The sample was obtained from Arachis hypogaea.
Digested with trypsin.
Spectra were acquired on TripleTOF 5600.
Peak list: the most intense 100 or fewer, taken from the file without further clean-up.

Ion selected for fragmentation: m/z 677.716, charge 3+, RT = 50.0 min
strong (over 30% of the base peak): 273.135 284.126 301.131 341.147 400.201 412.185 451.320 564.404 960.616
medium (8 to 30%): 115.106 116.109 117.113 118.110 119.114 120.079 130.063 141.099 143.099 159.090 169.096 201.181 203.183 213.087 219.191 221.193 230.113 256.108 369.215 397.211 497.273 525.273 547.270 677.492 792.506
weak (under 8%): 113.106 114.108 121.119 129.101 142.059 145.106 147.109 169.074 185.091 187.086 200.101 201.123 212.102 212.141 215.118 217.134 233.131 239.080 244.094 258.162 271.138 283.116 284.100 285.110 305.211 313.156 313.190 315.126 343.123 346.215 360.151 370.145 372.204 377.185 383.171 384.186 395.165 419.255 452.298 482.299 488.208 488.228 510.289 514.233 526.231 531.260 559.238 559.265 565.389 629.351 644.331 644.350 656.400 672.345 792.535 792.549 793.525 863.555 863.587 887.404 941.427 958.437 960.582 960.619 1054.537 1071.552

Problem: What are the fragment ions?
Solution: y1 = 451.320, y2 = 564.404, y4 = 792.506, y5 = 863.555, y6 = 960.616, b2 = 301.131, b3 = 400.201, b4 = 547.270, b5 = 644.331, b7 = 887.404, b8 = 958.437, b9 = 1071.552, b2-H2O = 283.116, b2-NH3 = 284.100, b3-NH3 = 383.171, b8-NH3 = 941.427, a2 = 273.135, a3 = 372.204, internal PA = 169.096, internal PD = 213.087, internal DQ = 244.094, internal PAD = 284.126, internal QAL = 313.190, internal PDQ = 341.147, internal LPAD = 397.211, internal PDQA = 412.185, internal PDQAL = 525.273, imm(W) = 159.090, intact tag = 305.211, reporter = 113.106, reporter = 114.108, reporter = 115.106, reporter = 116.109, reporter = 117.113, reporter = 118.110, reporter = 119.114, reporter = 121.119

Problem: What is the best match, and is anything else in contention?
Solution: NWVFPDQALPADLIK(itraq8) (0.99)

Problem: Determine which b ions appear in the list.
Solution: b2, b3, b4, b5, b7, b8 and b9.

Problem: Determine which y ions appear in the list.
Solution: y1, y2, y4, y5 and y6.